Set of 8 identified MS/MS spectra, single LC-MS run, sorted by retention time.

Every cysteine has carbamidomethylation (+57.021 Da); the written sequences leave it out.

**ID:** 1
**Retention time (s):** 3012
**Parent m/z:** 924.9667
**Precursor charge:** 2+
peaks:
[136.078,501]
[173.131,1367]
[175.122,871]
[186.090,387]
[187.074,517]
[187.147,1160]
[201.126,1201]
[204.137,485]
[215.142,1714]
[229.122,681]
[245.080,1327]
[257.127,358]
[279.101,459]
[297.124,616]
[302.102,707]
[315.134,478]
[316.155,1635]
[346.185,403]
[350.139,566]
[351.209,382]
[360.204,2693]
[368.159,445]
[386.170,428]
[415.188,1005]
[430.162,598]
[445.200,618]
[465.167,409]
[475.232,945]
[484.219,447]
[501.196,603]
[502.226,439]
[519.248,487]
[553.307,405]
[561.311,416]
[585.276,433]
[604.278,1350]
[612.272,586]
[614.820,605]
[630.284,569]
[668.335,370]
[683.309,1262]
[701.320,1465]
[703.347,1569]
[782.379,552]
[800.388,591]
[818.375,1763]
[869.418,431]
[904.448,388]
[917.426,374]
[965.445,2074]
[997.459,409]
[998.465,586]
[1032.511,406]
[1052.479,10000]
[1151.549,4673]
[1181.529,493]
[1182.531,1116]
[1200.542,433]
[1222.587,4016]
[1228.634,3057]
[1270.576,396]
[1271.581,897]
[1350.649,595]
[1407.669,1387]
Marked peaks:
175.12 → y1 +R
561.31 → y5
904.45 → y8 +DDI
1032.51 → y9 +Q
1228.63 → y11 +PV
614.82 → y11^2+
215.14 → b2 +TL
346.19 → b3 +M
187.15 → a2
Suggested sequence: TLMSSTPVQDDISLADR
Confidence: very likely, 90%
Other candidates: none
Elemental formula: C76H129N21O30S; Explained intensity: 13%; Cleavages seen: 7 of 16

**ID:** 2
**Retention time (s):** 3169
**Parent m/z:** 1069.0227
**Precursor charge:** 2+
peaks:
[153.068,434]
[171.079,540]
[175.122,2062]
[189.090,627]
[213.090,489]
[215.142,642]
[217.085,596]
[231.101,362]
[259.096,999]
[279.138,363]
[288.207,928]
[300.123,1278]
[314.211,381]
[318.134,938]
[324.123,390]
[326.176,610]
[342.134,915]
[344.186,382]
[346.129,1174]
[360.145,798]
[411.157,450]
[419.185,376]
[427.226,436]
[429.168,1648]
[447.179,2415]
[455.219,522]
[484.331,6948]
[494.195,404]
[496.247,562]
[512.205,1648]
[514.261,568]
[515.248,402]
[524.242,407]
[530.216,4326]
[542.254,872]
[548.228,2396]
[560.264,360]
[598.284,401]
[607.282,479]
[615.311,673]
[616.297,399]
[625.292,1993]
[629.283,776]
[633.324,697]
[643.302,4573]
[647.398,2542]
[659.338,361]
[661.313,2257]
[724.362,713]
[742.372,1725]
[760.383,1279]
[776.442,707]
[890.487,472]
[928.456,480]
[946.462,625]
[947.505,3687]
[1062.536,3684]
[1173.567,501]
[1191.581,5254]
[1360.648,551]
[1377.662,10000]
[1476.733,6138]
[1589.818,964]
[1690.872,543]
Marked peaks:
175.12 → y1 +R
288.21 → y2 +I
484.33 → y4 +PV
647.40 → y5 +Y
776.44 → y6 +E
890.49 → y7 +N
947.51 → y8 +G
1062.54 → y9 +D
1191.58 → y10 +E
1377.66 → y11 +W
1476.73 → y12 +V
1589.82 → y13 +I
1690.87 → y14 +T
189.09 → b2 +TS
318.13 → b3 +E
447.18 → b4 +E
548.23 → b5 +T
661.31 → b6 +I
760.38 → b7 +V
946.46 → b8 +W
1173.57 → y10-H2O
1360.65 → y11-NH3
171.08 → b2-H2O
300.12 → b3-H2O
429.17 → b4-H2O
530.22 → b5-H2O
643.30 → b6-H2O
742.37 → b7-H2O
928.46 → b8-H2O
419.19 → a4
213.09 → internal ET-H2O
215.14 → internal TI
217.09 → internal SE
231.10 → internal ET
259.10 → internal EE
314.21 → internal TIV
326.18 → internal ETI-H2O
342.13 → internal EET-H2O
344.19 → internal ETI
346.13 → internal SEE
360.15 → internal EET
Suggested sequence: TSEETIVWEDGNEYPVIR
Confidence: near certain, 99%
Other candidates: none
Elemental formula: C94H141N23O34; Explained intensity: 84%; Cleavages seen: 15 of 17

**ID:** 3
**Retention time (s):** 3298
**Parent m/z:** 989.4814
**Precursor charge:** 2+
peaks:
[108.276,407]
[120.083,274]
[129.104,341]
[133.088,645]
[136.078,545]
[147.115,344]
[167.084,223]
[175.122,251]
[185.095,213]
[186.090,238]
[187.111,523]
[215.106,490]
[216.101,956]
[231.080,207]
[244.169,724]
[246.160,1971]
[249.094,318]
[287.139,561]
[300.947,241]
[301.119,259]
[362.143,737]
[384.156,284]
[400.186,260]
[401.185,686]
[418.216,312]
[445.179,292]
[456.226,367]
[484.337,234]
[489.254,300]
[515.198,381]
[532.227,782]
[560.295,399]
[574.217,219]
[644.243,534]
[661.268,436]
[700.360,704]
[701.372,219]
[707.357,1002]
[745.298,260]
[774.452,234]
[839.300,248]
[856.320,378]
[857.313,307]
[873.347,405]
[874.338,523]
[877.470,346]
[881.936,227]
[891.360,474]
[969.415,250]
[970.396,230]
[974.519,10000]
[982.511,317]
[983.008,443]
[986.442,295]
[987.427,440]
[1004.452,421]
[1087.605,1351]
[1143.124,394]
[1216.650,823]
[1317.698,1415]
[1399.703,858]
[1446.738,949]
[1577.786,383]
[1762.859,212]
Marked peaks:
175.12 → y1 +R
246.16 → y2 +A
489.25 → y5 +AGD
707.36 → y7 +FA
877.47 → y9 +GI
974.52 → y10 +P
1087.61 → y11 +I
1216.65 → y12 +E
1317.70 → y13 +T
1446.74 → y14 +E
1577.79 → y15 +M
1762.86 → y17 +AN
881.94 → y17^2+
216.10 → b2 +TN
287.14 → b3 +A
401.19 → b4 +N
532.23 → b5 +M
661.27 → b6 +E
891.36 → b8 +TE
1004.45 → b9 +I
384.16 → b4-NH3
515.20 → b5-NH3
644.24 → b6-NH3
745.30 → b7-NH3
873.35 → b8-H2O
874.34 → b8-NH3
986.44 → b9-H2O
987.43 → b9-NH3
186.09 → internal NA
362.14 → internal MET
120.08 → imm(F)
Suggested sequence: TNANMETEIPGIFAAGDAR
Confidence: near certain, 99%
Other candidates: none
Elemental formula: C83H132N24O30S; Explained intensity: 70%; Cleavages seen: 13 of 18

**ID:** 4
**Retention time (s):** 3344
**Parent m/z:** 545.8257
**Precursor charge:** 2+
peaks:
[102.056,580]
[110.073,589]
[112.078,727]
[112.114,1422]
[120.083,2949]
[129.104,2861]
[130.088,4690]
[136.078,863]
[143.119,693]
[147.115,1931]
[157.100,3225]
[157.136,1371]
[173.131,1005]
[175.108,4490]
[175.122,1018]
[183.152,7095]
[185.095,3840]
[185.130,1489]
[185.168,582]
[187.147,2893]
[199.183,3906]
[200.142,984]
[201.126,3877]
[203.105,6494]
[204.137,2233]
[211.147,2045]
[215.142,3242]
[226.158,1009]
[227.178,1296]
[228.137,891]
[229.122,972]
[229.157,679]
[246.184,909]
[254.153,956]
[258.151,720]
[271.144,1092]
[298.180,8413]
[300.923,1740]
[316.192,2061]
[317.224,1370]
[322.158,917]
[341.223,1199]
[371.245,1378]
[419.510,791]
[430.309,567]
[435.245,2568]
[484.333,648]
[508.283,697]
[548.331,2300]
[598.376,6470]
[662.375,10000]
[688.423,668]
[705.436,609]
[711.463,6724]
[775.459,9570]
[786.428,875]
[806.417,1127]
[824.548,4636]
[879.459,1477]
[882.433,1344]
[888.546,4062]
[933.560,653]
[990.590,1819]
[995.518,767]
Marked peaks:
175.12 → y1 +R
322.16 → y2 +M[Oxidation]
435.25 → y3 +L
548.33 → y4 +L
662.38 → y5 +N
775.46 → y6 +I
888.55 → y7 +I
203.11 → b2 +TT
316.19 → b3 +I
371.25 → y3-CH4SO
484.33 → y4-CH4SO
598.38 → y5-CH4SO
711.46 → y6-CH4SO
824.55 → y7-CH4SO
185.10 → b2-H2O
298.18 → b3-H2O
175.11 → a2
341.22 → internal IIN
Suggested sequence: TTIINLLM[Oxidation]R
Confidence: very likely, 85%
Other candidates: TTLINLLM[Oxidation]R [long shot, 15%]
Elemental formula: C47H87N13O14S; Explained intensity: 51%; Cleavages seen: 7 of 8

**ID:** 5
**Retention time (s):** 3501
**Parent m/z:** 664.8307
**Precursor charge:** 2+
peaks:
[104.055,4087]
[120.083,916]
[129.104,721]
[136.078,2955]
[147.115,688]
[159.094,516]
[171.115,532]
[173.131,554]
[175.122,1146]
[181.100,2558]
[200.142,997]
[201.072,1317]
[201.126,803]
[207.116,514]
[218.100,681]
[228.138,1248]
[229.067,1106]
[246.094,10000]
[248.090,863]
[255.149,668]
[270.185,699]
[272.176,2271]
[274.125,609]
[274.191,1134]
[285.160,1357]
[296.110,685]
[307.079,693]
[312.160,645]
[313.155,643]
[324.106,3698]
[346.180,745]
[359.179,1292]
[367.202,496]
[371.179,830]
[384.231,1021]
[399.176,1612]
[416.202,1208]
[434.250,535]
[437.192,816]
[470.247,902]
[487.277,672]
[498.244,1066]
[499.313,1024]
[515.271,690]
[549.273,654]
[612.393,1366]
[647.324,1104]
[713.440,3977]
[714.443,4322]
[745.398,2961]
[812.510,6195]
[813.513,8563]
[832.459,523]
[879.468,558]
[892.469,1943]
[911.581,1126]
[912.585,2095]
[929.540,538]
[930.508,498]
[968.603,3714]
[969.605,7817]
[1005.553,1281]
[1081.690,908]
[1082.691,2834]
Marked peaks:
147.12 → y1 +K
434.25 → y3 +WT
549.27 → y4 +D
745.40 → y6 +PV
892.47 → y7 +F
1005.55 → y8 +I
324.11 → b2 +YC
437.19 → b3 +I
129.10 → y1-H2O
296.11 → a2
120.08 → imm(F)
136.08 → imm(Y)
159.09 → imm(W)
Suggested sequence: YCIFPVDWTK
Confidence: near certain, 99%
Other candidates: none
Elemental formula: C64H89N13O16S; Explained intensity: 17%; Cleavages seen: 6 of 9
Apparently also in the isolation window: MNLGVVTLNLPR, charge 2, m/z 663.89; its peaks: y1 175.12, b2 246.09, y2 272.18, b3 359.18, b4 416.20, b5 515.27, y5 612.39, y6 713.44, y7 812.51, y8 911.58, y9 968.60, y10 1081.69

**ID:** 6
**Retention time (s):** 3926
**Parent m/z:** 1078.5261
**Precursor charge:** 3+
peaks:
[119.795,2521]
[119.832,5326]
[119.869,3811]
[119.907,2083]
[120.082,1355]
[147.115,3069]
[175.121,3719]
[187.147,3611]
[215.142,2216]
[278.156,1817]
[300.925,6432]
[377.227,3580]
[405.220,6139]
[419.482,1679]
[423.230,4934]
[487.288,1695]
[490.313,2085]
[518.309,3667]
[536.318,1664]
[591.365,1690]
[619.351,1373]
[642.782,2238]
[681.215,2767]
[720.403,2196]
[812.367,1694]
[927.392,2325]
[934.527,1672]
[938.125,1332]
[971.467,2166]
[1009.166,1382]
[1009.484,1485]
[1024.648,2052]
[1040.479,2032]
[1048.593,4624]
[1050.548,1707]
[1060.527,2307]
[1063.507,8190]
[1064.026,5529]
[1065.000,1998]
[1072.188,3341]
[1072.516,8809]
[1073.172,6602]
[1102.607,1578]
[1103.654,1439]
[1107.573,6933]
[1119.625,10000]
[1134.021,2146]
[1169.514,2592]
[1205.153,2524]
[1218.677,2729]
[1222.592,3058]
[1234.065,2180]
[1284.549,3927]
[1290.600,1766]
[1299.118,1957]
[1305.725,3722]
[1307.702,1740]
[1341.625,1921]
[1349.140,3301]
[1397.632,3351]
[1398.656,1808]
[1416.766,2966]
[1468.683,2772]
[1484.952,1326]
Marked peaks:
147.12 → y1 +K
278.16 → y2 +M
377.23 → y3 +V
490.31 → y4 +I
591.37 → y5 +T
720.40 → y6 +E
934.53 → y8 +TL
1048.59 → y9 +N
1119.63 → y10 +A
1218.68 → y11 +V
1305.73 → y12 +S
812.37 → b6
927.39 → b7 +D
1040.48 → b8 +L
1169.51 → b9 +E
1284.55 → b10 +D
642.78 → b10^2+
1397.63 → b11 +I
1468.68 → b12 +A
1102.61 → y10-NH3
1416.77 → y13-NH3
1349.14 → y24-NH3^2+
1072.52 → parent-H2O^3+
Suggested sequence: YREAYEDLEDIADGCQSVANTLETIVMK
Confidence: very likely, 90%
Other candidates: none
Elemental formula: C137H217N35O51S2; Explained intensity: 38%; Cleavages seen: 18 of 27

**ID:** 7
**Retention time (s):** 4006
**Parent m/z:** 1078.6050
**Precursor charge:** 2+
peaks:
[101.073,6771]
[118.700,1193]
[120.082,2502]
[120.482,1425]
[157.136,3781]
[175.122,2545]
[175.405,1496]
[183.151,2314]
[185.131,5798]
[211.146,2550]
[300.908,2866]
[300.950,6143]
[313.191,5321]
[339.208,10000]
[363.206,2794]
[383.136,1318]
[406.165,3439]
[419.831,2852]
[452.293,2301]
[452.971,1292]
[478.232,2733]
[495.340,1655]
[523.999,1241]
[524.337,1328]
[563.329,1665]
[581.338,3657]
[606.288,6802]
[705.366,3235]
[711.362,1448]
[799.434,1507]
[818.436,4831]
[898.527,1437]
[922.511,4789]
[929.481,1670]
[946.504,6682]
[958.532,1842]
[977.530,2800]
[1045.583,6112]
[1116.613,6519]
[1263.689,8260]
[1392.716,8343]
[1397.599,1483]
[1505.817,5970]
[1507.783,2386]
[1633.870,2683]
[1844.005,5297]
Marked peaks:
175.12 → y1 +R
363.21 → y3 +TS
478.23 → y4 +D
606.29 → y5 +Q
705.37 → y6 +V
818.44 → y7 +L
946.50 → y8 +Q
1045.58 → y9 +V
1116.61 → y10 +A
1263.69 → y11 +F
1392.72 → y12 +E
1505.82 → y13 +L
1633.87 → y14 +Q
1844.01 → y16 +PL
922.51 → y16^2+
185.13 → b2 +AL
313.19 → b3 +Q
929.48 → y8-NH3
977.53 → y17-H2O^2+
157.14 → a2
183.15 → internal PL-CO
211.15 → internal PL
339.21 → internal LQP
452.29 → internal LQPL
581.34 → internal PLQLE
101.07 → imm(Q)
120.08 → imm(F)
Suggested sequence: ALQPLQLEFAVQLVQDTSR
Confidence: near certain, 99%
Other candidates: none
Elemental formula: C96H158N26O30; Explained intensity: 77%; Cleavages seen: 15 of 18

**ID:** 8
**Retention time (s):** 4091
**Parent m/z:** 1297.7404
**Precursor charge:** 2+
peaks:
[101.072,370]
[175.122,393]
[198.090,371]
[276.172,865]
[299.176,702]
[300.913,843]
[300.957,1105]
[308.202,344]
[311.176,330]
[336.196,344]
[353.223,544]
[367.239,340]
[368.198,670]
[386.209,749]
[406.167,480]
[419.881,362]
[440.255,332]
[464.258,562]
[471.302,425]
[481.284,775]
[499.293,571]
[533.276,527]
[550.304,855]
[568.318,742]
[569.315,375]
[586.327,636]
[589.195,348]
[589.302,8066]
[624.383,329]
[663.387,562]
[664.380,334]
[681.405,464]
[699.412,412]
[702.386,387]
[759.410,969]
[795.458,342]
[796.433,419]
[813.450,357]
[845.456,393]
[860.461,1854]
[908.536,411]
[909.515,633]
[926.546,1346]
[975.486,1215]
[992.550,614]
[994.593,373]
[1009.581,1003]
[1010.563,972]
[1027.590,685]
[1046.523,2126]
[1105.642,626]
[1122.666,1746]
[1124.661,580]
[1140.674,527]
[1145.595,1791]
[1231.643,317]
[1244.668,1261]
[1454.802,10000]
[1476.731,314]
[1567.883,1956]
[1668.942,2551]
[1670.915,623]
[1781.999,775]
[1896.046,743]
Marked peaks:
175.12 → y1 +R
276.17 → y2 +T
589.30 → y5 +PSE
702.39 → y6 +I
759.41 → y7 +G
860.46 → y8 +T
975.49 → y9 +D
1046.52 → y10 +A
1145.60 → y11 +V
1244.67 → y12 +V
1454.80 → y14 +PI
1567.88 → y15 +L
1668.94 → y16 +T
1782.00 → y17 +L
1896.05 → y18 +N
299.18 → b3 +GLQ
386.21 → b4 +S
499.29 → b5 +L
586.33 → b6 +S
699.41 → b7 +L
813.45 → b8 +N
926.55 → b9 +L
1027.59 → b10 +T
1140.67 → b11 +L
368.20 → b4-H2O
481.28 → b5-H2O
568.32 → b6-H2O
681.41 → b7-H2O
796.43 → b8-NH3
908.54 → b9-H2O
909.52 → b9-NH3
1009.58 → b10-H2O
1010.56 → b10-NH3
1122.67 → b11-H2O
471.30 → a5
101.07 → imm(Q)
Suggested sequence: GLQSLSLNLTLPIVVADTGIPSETR
Confidence: near certain, 99%
Other candidates: none
Elemental formula: C114H196N30O38; Explained intensity: 79%; Cleavages seen: 19 of 24

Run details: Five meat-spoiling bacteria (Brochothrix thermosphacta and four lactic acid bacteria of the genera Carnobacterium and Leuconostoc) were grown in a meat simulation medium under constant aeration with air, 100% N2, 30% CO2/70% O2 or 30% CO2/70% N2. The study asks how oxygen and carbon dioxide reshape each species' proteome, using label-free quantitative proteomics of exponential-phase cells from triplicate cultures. Recorded for this sample: material: bacterial cells; medium: meat simulation medium; time: exponential growth phase. Protein digestion was performed with trypsin. Spectra were acquired by HCD fragmentation; the instrument was Q Exactive HF-X.